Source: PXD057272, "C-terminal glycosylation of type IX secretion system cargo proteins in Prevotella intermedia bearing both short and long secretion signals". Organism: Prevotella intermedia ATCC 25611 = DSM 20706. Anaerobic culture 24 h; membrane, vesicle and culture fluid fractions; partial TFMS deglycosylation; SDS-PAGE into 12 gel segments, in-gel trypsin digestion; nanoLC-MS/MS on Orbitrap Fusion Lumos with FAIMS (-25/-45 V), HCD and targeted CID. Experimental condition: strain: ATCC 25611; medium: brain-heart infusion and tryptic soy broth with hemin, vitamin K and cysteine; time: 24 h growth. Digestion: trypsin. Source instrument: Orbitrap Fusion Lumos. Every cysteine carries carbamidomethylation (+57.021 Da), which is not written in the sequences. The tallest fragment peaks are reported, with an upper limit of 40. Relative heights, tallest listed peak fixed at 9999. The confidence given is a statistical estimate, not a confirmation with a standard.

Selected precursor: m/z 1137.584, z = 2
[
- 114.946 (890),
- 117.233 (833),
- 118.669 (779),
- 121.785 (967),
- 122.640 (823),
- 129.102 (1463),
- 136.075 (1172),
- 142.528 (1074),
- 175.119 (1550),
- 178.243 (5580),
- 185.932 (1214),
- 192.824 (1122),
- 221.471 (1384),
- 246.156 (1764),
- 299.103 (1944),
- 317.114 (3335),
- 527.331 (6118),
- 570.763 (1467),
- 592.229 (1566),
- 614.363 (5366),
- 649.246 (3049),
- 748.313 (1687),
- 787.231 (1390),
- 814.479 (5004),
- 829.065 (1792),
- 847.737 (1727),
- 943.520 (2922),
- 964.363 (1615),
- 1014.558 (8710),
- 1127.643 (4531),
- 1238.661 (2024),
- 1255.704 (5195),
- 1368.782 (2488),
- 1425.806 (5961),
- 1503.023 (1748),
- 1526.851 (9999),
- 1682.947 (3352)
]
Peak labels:
  175.119 y(1) +R
  246.156 y(2) +A
  527.331 y(5) +PAL
  614.363 y(6) +S
  814.479 y(8) +SI
  943.520 y(9) +E
  1014.558 y(10) +A
  1127.643 y(11) +I
  1255.704 y(12) +Q
  1368.782 y(13) +L
  1425.806 y(14) +G
  1526.851 y(15) +T
  1682.947 y(17) +GV
  592.229 b(4)
  649.246 b(5) +G
  748.313 b(6) +V
  317.114 b(2)-H2O
  136.075 imm. Y
ID: [Acetyl]-EYEQGVTGLQIAESISPALAR
Probability correct: 0.75
Lower-ranked matches: another sequence or form (prob. 0.25)